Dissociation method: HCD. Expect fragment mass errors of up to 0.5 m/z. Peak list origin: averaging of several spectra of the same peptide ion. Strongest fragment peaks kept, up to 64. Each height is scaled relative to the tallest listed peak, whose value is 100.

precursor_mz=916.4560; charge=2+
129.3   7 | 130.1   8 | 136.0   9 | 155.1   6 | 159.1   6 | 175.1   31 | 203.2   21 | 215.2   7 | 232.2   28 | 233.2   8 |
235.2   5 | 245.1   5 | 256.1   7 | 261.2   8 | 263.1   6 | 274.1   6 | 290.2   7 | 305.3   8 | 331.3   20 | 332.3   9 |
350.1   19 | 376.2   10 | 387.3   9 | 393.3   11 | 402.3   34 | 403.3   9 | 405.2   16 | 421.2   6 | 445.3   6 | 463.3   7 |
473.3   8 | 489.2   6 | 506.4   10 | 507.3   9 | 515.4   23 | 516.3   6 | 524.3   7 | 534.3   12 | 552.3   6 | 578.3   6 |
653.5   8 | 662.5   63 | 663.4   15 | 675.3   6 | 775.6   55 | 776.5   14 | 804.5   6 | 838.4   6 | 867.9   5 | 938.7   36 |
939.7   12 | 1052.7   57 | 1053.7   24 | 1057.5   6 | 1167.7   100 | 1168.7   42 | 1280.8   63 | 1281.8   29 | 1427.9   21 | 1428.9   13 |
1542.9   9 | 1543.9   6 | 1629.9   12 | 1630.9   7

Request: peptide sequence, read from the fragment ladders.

Precursor m/z 916.4560, charge 2+, neutral mass 1830.897 Da.

The y-ion series, read from the C-terminus, with a start of 19.018 (water plus a proton):
y2 232.2: +213.2 = possibly G + R, or N + V
y3 331.3: +99.1 = V
y4 402.3: +71.0 = A
y5 515.4: +113.1 = L/I
y6 662.5: +147.1 = F
y7 775.6: +113.1 = L/I
y8 938.7: +163.1 = Y
y9 1052.7: +114.0 = N
y10 1167.7: +115.0 = D
y11 1280.8: +113.1 = L/I
y12 1427.9: +147.1 = F
y13 1542.9: +115.0 = D
y14 1629.9: +87.0 = S
Interval from the last y ion to the full peptide (MH+): 202.0 = possibly A + M, or C + V, or D + S, or T + T

The b series is read from the N-terminus and starts from a proton (1.007):
b2 203.2: +202.2 = possibly A + M, or C + V, or D + S, or T + T
b3 290.2: +87.0 = S
b4 405.2: +115.0 = D
b5 552.3: +147.1 = F
b? 1057.5: +505.2 = a gap, left open

Sequence with mass gaps: [202.2 Da]SDFLDNYLFLAV[213.2 Da]. L = Leu or Ile.

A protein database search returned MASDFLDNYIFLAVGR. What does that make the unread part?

The gap of 202.2 is MA, calculated 202.078.
The gap of 213.2 is GR, calculated 213.123.
Total: 1830.897 Da calculated, 1830.897 Da from the precursor.

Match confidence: near certain, 99%
Fragment annotation: 136.0 -> immonium Y; 175.1 -> a2 or y1; 203.2 -> b2; 215.2 -> y2-NH3; 232.2 -> y2; 290.2 -> b3; 331.3 -> y3; 387.3 -> b4-H2O; 402.3 -> y4; 403.3 -> y4+i; 405.2 -> b4; 515.4 -> y5; 516.3 -> y5+i; 524.3 -> a5; 534.3 -> b5-H2O; 552.3 -> b5; 662.5 -> y6; 663.4 -> y6+i; 775.6 -> y7; 776.5 -> y7+i; 938.7 -> y8; 939.7 -> y8+i; 1052.7 -> y9; 1053.7 -> y9+i; 1057.5 -> b9; 1167.7 -> y10; 1168.7 -> y10+i; 1280.8 -> y11; 1281.8 -> y11+i; 1427.9 -> y12; 1428.9 -> y12+i; 1542.9 -> y13; 1543.9 -> y13+i; 1629.9 -> y14; 1630.9 -> y14+i